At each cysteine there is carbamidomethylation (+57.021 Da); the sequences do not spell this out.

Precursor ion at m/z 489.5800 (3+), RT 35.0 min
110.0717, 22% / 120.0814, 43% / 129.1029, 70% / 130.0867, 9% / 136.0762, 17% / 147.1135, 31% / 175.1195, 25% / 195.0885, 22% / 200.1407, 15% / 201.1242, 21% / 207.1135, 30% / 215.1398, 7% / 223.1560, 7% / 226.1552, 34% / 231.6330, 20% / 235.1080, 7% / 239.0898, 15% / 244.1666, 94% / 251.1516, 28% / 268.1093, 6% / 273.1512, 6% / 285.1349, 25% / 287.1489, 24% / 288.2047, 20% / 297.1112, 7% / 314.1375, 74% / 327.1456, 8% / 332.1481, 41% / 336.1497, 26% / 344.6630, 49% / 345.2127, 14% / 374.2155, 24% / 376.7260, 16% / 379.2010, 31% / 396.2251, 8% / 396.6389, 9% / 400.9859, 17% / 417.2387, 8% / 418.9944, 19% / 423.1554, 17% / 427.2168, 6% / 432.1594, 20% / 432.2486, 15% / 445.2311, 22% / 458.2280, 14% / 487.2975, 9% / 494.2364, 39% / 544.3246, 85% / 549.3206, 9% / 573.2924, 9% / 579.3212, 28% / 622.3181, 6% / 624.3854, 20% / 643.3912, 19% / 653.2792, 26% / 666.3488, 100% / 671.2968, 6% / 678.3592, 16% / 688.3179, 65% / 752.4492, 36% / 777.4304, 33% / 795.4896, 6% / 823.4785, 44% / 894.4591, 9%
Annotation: 147.1135 is y1, 244.1666 is y2, 345.2127 is y3, 432.2486 is y4, 579.3212 is y5, 666.3488 is y6, 894.4591 is y8, 195.0885 is b2, 332.1481 is b3, 445.2311 is b4, 573.2924 is b5, 287.1489 is b5(2+), 688.3179 is b6, 344.6630 is b6(2+), 129.1029 is y1-H2O, 130.0867 is y1-NH3, 226.1552 is y2-H2O, 314.1375 is b3-H2O, 427.2168 is b4-H2O, 671.2968 is b6-NH3, 336.1497 is b6-NH3(2+), 417.2387 is a4, 201.1242 is internal IS, 207.1135 is internal SF-CO, 223.1560 is internal HL-CO, 235.1080 is internal SF, 251.1516 is internal HL, 494.2364 is internal HLQD, 110.0717 is imm(H), 120.0814 is imm(F)
Peptide: GHHLQDISFSTPK
Estimated confidence: good, 90%
Chemical formula: C65H99N19O20
Error: -9.0 ppm
Bonds covered: 11 of 12
Order not fixed by the main ion series: G1-H2

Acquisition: This sample is of Homo sapiens origin. The fragments were produced by HCD.